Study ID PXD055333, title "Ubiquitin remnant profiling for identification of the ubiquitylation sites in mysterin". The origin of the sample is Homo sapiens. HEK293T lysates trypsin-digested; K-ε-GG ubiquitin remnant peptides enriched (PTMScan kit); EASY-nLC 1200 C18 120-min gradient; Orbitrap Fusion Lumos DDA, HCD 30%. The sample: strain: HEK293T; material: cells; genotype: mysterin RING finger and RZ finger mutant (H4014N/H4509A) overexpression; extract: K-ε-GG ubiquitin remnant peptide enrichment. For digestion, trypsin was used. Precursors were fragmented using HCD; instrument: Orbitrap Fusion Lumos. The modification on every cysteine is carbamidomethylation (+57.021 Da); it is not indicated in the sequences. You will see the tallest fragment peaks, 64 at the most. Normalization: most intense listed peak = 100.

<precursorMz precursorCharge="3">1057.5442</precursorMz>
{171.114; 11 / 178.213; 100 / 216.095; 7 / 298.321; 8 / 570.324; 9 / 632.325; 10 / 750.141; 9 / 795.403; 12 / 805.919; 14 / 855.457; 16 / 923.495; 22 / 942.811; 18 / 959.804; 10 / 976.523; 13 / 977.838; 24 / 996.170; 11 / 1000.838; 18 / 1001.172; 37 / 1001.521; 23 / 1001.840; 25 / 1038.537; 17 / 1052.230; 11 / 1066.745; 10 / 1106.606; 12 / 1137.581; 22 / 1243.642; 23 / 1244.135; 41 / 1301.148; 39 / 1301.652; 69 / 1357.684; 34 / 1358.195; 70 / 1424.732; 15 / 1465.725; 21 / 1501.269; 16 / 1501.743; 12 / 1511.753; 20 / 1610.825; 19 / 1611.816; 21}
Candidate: AVASQLDCNFLK(+114.04)VVSSSIVDKYIGESAR, 99%
Calculated mass: 3169.6078 Da
Precursor error: +0.9 ppm
Share of listed intensity explained: 65%
Cleavages seen: 15 of 27
Neutral mass: 3169.611 Da
Order not shown by the fragments: A1-V2, A3-Q5, C8-N9, F10-L11, S16-I18, I23-R28
Interpreted peaks: 1358.195 y23++ isotope, 1301.652 y22++ isotope, 1244.135 y21++ isotope, 1301.148 y22++, 1001.172 y26+++ isotope, 1357.684 y23++, 1243.642 y21++, 1137.581 y10+, 923.495 y8+, 1611.816 y15+ isotope, 1511.753 y14+, 1610.825 y15+, 1000.838 y26+++, 1038.537 y9+, 855.457 y16++, 1424.732 y13+, 805.919 y15++, 976.523 y17++, 1106.606 y19++, 795.403 y7+, 171.114 b2+, 632.325 y6+, 570.324 b6+